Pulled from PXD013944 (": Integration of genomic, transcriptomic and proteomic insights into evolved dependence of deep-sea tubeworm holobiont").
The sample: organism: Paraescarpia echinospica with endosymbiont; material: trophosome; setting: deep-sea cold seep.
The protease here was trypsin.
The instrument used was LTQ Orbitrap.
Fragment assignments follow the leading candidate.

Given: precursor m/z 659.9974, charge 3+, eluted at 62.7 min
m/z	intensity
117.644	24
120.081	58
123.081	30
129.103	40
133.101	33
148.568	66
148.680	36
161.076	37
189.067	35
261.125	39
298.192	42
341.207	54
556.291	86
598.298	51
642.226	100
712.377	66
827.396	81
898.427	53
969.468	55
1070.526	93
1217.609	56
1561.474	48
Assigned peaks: 120.08 imm F | 129.10 y1-H2O | 161.08 a2 | 189.07 b2 | 556.29 y6 | 712.38 y8 | 827.40 y9 | 898.43 y10 | 969.47 y11 | 1070.53 y12 | 1217.61 y13
Suggested sequence: GMTTVTGLFTAADGVGASGHK 0.90
Modifications: none
Molecular formula: C84H136N24O29S
Bonds covered: 8 of 20
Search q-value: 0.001
Residues whose order the peaks leave open: G1-M2, T3-L8, G14-V15, G16-K21